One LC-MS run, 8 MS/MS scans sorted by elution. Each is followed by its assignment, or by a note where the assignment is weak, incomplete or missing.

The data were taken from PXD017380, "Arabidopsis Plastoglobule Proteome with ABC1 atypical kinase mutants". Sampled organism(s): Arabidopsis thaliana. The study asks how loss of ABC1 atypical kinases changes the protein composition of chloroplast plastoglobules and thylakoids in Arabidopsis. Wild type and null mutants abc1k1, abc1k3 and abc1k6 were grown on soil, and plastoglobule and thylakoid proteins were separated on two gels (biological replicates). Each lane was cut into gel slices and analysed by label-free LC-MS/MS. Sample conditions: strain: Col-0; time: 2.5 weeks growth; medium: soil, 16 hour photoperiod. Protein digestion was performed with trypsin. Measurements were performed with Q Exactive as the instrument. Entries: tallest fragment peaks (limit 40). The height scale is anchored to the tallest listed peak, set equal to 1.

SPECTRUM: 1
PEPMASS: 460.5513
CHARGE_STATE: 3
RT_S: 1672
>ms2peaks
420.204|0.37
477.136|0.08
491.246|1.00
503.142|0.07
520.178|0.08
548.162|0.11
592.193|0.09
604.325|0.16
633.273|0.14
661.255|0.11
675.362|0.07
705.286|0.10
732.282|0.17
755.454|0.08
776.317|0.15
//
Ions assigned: {"y3": 420.204, "y4": 491.246, "y5": 604.325, "y6": 675.362, "b5": 592.193, "b6": 705.286, "b7": 776.317, "b4-H2O": 503.142}
Likeliest peptide: ETHEAIAIAMNR with an aluminium ion in place of three protons (+23.958 Da) (unlocalised) (40%)
Measured neutral mass: 1378.632 Da

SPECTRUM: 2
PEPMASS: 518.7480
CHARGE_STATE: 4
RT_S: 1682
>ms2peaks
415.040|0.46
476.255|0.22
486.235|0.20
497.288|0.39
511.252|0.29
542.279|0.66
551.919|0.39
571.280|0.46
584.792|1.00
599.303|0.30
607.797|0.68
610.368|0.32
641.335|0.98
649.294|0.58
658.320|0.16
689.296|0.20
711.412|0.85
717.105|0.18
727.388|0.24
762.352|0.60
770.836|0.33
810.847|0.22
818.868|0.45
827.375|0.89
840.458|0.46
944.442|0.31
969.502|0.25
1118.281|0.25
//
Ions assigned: {"y4": 571.280, "y8": 944.442, "y11++": 649.294, "y13++": 770.836, "y14++": 827.375, "y14+++": 551.919, "y14-NH3++": 818.868}
Likeliest peptide: AVTFIENHDTGSTQGHW(ox)R (30%); or AVTFIENHDTGSTQGH(ox)WR (10%)
Same sequence; the site is what is uncertain.
Measured neutral mass: 2070.963 Da

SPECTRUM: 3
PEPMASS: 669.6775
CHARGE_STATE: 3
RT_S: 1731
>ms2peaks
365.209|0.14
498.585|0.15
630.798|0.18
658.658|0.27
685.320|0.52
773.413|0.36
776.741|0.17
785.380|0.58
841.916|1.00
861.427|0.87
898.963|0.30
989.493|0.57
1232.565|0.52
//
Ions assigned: {"y8": 861.427, "y10": 989.493, "y12": 1232.565, "y13++": 685.320, "y15++": 785.380, "y16++": 841.916}
Likeliest peptide: NPIISIHDQGAGGNC(pam)NVVK (35%)
Measured neutral mass: 2006.011 Da

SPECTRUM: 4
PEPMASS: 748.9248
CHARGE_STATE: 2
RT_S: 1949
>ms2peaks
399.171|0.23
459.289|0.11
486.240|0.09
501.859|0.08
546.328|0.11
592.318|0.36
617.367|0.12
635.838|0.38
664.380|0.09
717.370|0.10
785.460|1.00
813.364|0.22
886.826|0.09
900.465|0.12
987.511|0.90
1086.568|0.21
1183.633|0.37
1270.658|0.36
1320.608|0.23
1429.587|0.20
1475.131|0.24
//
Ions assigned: {"y4": 459.289, "y5": 546.328, "y6": 617.367, "y8": 785.460, "y9": 900.465, "y10": 987.511, "y11": 1086.568, "y12": 1183.633, "y12++": 592.318, "y13": 1270.658, "y13++": 635.838}
Likeliest peptide: ILSPVSDPAASIAQK (99%)
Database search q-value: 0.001; Measured neutral mass: 1495.835 Da; Cleavage: one end was not made by the enzyme

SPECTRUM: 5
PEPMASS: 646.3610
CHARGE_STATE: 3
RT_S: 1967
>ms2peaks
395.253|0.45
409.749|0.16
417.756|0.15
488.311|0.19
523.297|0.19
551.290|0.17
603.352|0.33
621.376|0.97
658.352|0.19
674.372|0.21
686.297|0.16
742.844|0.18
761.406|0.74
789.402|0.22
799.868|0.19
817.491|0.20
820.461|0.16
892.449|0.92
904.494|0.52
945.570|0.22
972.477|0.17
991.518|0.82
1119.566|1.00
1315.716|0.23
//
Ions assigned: {"y4": 488.311, "y6": 674.372, "y7": 761.406, "y8": 892.449, "y9": 991.518, "y10": 1119.566, "y12": 1315.716, "y12++": 658.352, "y16++": 904.494, "b5": 621.376, "b7": 817.491, "b8": 945.570, "b14++": 789.402, "y10-H2O++": 551.290, "b5-H2O": 603.352}
Likeliest peptide: KLELHPVQVMSADEIVK at M+1 (99%)
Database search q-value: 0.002; Measured neutral mass: 1936.061 Da (M+1 peak)

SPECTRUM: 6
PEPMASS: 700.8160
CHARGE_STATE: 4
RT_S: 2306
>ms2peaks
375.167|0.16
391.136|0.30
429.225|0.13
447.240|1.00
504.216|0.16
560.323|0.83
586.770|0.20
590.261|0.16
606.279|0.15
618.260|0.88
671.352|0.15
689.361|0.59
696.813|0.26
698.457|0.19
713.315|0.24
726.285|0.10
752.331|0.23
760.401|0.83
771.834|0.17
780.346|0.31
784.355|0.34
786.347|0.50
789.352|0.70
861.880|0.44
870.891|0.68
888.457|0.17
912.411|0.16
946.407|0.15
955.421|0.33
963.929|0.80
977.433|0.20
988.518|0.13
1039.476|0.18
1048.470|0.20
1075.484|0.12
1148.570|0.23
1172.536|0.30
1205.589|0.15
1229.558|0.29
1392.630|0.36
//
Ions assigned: {"y4": 447.240, "y5": 560.323, "y6": 713.315, "y7": 784.355, "y8": 912.411, "y9": 1075.484, "y10": 1172.536, "y10++": 586.770, "b3": 375.167, "b4": 504.216, "b5": 618.260, "b7": 786.347, "y4-H2O": 429.225, "b8-NH3": 955.421, "a5": 590.261}
Likeliest peptide: NIM(ox)ENPAWYTQYTPYQAEISQGR with an aluminium ion in place of three protons (+23.958 Da); the site is not settled (90%)
Measured neutral mass: 2799.235 Da

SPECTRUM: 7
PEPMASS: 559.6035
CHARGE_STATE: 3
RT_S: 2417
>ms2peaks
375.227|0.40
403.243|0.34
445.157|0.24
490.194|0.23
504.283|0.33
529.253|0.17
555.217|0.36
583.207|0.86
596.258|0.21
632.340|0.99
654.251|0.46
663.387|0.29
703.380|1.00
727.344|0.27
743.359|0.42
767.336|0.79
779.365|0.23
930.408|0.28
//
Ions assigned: {"y4": 504.283, "b5": 583.207, "b6": 654.251, "b7": 767.336, "b8": 930.408, "a5": 555.217}
Likeliest peptide: FGPEQALYATAESLR with an aluminium ion in place of three protons (+23.958 Da); the site is not settled (35%)
Measured neutral mass: 1675.789 Da

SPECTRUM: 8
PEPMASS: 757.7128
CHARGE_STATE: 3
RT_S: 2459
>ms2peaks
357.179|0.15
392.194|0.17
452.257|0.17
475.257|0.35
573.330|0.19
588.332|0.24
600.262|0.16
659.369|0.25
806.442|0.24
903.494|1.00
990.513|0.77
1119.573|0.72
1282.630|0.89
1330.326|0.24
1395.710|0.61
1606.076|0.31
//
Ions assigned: {"y4": 588.332, "y5": 659.369, "y6": 806.442, "y7": 903.494, "y7++": 452.257, "y8": 990.513, "y9": 1119.573, "y10": 1282.630, "y11": 1395.710, "int DLQ": 357.179}
Likeliest peptide: YLDLQNELYESPFAIYHR (90%)
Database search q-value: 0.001; Measured neutral mass: 2270.117 Da; Cleavage: one end was not made by the enzyme